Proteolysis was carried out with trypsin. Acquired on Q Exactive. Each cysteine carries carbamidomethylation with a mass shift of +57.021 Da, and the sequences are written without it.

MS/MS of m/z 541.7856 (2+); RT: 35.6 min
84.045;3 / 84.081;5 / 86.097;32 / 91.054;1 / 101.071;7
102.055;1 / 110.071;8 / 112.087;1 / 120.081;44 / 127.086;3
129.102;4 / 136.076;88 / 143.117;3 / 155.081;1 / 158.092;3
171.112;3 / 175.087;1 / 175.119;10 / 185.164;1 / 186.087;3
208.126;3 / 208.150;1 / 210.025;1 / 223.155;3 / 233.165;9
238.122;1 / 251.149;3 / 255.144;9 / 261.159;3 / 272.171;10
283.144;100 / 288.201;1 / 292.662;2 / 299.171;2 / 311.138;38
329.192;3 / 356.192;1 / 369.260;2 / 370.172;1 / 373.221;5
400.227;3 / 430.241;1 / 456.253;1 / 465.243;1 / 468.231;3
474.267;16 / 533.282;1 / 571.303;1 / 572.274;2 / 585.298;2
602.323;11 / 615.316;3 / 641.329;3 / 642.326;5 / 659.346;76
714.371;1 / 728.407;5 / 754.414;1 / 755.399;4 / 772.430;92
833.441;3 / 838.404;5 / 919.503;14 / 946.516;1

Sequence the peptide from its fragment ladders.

In neutral form, the 2+ precursor at m/z 541.7856 has a mass of 1081.557 Da.

y series, reading in from the C-terminus, initial value water plus a proton (19.018):
y1 175.119: +156.101 = R
y2 272.171: +97.052 = P
y3 373.221: +101.050 = T
y4 474.267: +101.046 = T
y5 602.323: +128.056 = Q
y6 659.346: +57.023 = G
y7 772.430: +113.084 = L/I
y8 919.503: +147.073 = F
The gap from the last y ion to the whole peptide (MH+) is 163.06, which corresponds to Y

Spectrum assigned to YFLGQTTPR (calc. 1081.556 Da). Caveat: nothing in these steps tells L from I.

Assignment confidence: confident
Peak annotations: imm(Q-NH3) = 84.045 | imm(L/I) = 86.097 | imm(Q) = 101.071 | imm(R-NH3) = 112.087 | imm(F) = 120.081 | imm(Y) = 136.076 | internal LG-CO = 143.117 | y1-NH3 = 158.092 | internal LG = 171.112 | y1 = 175.119 | internal GQ = 186.087 | internal FL-CO = 233.165 | y2-NH3 = 255.144 | internal FL = 261.159 | y2 = 272.171 | a2 = 283.144 | y5-H2O++ = 292.662 | internal LGQ = 299.171 | b2 = 311.138 | y3-NH3 = 356.192 | y3 = 373.221 | y4-H2O = 456.253 | y4 = 474.267 | y5-NH3 = 585.298 | y5 = 602.323 | y6-NH3 = 642.326 | y6 = 659.346 | y7-H2O = 754.414 | y7-NH3 = 755.399 | y7 = 772.430 | y8 = 919.503